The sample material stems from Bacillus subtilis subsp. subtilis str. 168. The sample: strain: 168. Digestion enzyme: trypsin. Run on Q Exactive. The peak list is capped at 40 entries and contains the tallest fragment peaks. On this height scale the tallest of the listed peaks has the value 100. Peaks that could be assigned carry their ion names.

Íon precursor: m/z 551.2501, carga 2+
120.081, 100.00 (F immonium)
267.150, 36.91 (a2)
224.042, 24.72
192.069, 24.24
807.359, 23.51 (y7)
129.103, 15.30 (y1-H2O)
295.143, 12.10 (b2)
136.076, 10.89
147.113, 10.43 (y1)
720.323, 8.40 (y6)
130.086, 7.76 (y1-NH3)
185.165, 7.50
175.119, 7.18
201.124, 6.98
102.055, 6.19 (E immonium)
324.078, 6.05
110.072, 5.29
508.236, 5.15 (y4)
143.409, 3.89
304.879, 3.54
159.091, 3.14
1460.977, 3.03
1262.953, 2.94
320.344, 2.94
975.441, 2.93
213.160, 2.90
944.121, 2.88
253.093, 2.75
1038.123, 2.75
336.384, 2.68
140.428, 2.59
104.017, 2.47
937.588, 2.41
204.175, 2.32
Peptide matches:
1) FFSPDMTEK [firm, 99%]
Molecular formula: C50H72N10O16S
Order not fixed by the main ion series: P4-D5, M6-E8